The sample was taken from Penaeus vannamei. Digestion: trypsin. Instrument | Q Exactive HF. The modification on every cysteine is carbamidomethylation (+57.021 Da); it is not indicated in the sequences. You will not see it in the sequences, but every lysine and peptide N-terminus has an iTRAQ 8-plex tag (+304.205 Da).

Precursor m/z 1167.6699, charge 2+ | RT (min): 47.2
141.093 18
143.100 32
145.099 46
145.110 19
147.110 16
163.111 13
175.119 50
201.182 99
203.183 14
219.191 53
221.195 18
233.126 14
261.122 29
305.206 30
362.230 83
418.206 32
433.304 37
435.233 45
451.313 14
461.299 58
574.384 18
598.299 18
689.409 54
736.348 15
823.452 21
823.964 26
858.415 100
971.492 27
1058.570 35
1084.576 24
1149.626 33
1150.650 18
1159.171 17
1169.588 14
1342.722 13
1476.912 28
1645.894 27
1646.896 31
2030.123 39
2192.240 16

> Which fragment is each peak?
mz,ion
175.119,y1
435.233,y3
598.299,y4
858.415,y6
971.492,y7
1084.576,y8
1645.894,y10
823.452,y10^2
362.230,b1
461.299,b2
574.384,b3
689.409,b4
1476.912,b8
418.206,y3-NH3
433.304,a2
233.126,int PY-CO
261.122,int PY
1646.896,y10 13C

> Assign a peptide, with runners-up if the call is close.
GVLDKEILPYYPYR (0.99)

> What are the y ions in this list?
y1, y3, y4, y6, y7, y8 and y10.

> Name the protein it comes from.
8-lipoxygenase (C7M84_000463, A0A423TWI3), residues 474 to 487.

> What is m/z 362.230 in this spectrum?
The ion b1 accounts for m/z 362.230: the first residue (G), charge 1+.

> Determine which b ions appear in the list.
b1, b2, b3, b4 and b8.